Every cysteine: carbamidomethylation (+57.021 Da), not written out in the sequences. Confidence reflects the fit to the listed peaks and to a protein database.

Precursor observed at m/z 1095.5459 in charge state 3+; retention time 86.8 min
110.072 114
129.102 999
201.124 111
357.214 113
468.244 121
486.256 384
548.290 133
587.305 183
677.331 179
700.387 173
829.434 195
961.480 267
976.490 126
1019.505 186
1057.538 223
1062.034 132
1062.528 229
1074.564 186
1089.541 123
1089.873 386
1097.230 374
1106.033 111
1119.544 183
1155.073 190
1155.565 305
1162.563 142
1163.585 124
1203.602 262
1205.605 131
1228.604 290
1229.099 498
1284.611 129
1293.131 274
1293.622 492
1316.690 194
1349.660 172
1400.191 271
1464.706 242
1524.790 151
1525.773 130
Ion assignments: 110.072 [imm(H)] | 129.102 [y1-H2O] | 201.124 [a2] | 357.214 [b3] | 468.244 [b4-H2O] | 486.256 [b4] | 548.290 [y4] | 587.305 [b5] | 677.331 [y5] | 700.387 [b6] | 829.434 [b7] | 961.480 [y8] | 976.490 [b8] | 1019.505 [y26^3] | 1057.538 [y9-NH3] | 1062.034 [y18^2] | 1062.528 [y18^2 M+1] | 1074.564 [y9] | 1089.541 [parent-H2O^3] | 1089.873 [parent-NH3^3] | 1106.033 [b19^2] | 1119.544 [y19^2] | 1155.073 [y20^2] | 1155.565 [y20^2 M+1] | 1162.563 [b10] | 1203.602 [y10] | 1228.604 [y21^2] | 1229.099 [y21^2 M+1] | 1284.611 [y22-NH3^2] | 1293.131 [y22^2] | 1293.622 [y22^2 M+1] | 1316.690 [y11] | 1349.660 [y23^2] | 1400.191 [y24^2] | 1464.706 [y25^2] | 1524.790 [y13]
Interpretation: DLKETLEFADQENQVAHLELGQVECQLK - confident, 99%
Chemical formula: C141H226N38O50S
Theoretical neutral mass: 3283.6031 Da
Matched intensity: 92%
Backbone bonds with an ion: 16 of 27
Protein: Sperm-associated antigen 5 (SPAG5, Q96R06)
Location: 798-825
Species: Homo sapiens
Neutral mass: 3283.616 Da

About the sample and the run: The sample was sourced from Homo sapiens. The sample: extract: whole proteome; method: triplex SILAC (light/medium/heavy), basic reversed-phase fractionation, Q Exactive; silac mix: light DMSO, medium lenalidomide 1 uM, heavy lenalidomide 10 uM; fraction: 02. The peptides result from digestion with trypsin. Fragmentation technique: HCD.